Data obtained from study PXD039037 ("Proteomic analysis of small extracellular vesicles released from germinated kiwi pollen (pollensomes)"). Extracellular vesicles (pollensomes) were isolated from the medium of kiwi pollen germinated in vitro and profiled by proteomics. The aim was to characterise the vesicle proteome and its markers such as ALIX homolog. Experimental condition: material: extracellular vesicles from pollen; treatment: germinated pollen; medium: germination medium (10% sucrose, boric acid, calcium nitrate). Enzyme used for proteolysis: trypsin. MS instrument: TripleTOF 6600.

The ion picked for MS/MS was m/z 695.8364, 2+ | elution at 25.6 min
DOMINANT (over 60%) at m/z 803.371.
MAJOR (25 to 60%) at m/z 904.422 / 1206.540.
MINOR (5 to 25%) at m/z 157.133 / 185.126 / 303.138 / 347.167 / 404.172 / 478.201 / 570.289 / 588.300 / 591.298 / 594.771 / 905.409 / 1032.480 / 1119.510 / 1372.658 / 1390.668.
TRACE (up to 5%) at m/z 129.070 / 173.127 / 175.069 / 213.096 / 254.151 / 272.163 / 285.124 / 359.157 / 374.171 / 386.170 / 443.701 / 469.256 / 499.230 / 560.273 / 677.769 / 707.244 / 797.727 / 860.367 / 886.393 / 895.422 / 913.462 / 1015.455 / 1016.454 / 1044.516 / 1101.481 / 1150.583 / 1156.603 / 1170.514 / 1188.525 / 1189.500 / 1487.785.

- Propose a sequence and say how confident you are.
  AISSQTPDIMGDR
Reliability: 99%

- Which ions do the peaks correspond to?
  347.167 = y3, 478.201 = y4, 591.298 = y5, 803.371 = y7, 904.422 = y8, 1032.480 = y9, 1119.510 = y10, 1206.540 = y11, 185.126 = b2, 272.163 = b3, 588.300 = b6, 913.462 = b9, 1044.516 = b10, 443.701 = y8-H2O²⁺, 1015.455 = y9-NH3, 1188.525 = y11-H2O, 1189.500 = y11-NH3, 594.771 = y11-H2O²⁺, 254.151 = b3-H2O, 570.289 = b6-H2O, 157.133 = a2, 1390.668 = p

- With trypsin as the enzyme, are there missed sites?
  Missed cleavages: none.